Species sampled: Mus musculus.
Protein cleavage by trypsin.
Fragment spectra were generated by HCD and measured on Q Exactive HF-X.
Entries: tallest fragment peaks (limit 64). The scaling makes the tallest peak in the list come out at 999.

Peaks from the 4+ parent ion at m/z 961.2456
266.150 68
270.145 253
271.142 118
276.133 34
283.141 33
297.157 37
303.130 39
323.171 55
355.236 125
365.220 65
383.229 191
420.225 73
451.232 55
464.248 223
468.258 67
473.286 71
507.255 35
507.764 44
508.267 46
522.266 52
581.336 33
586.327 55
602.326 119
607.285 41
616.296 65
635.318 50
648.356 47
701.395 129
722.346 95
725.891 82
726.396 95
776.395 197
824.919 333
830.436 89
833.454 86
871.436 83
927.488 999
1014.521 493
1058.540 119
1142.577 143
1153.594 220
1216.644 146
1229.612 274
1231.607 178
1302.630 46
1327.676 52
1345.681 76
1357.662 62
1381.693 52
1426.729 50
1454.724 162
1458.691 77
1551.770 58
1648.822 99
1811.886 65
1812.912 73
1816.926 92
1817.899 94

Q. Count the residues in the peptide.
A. The peptide is 37 residues long.

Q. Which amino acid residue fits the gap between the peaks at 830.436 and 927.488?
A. Delta = 97.052; match: proline (P) (residue mass 97.053).

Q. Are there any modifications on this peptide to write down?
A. Negative.

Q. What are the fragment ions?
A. 266.150 int(PPA) | 270.145 b3 | 276.133 int(FQ) | 303.130 int(SQS) | 323.171 int(PPQ) | 355.236 a4 | 365.220 b4-H2O | 383.229 b4 | 420.225 int(PPPQ) | 451.232 int(PPAGQ) | 464.248 y8 2+ | 473.286 y4 | 507.255 int(PPPQS) | 507.764 y9 2+ | 508.267 y9 2+ isotope | 522.266 int(PPAGQA) | 602.326 y5 | 635.318 int(PPPQSQ) | 701.395 y6 | 776.395 y14 2+ | 824.919 y15 2+ | 830.436 y7 | 833.454 b9 | 927.488 y8 | 1014.521 y9 | 1058.540 y20 2+ | 1142.577 y10 | 1229.612 y11 | 1357.662 y12 | 1454.724 y13 | 1551.770 y14 | 1648.822 y15 | 1816.926 y17

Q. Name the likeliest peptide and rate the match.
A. TAPLPPAGQATTFQMTLNGKPAPPPQSQSPEVEQLGR (confidence 0.99)

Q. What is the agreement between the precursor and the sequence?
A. The m/z calculates to 961.2440, so the error is +1.7 ppm.

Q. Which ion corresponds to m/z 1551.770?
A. Assignment for m/z 1551.770: y14, i.e. the last 14 residues (PPQSQSPEVEQLGR), charge 1+.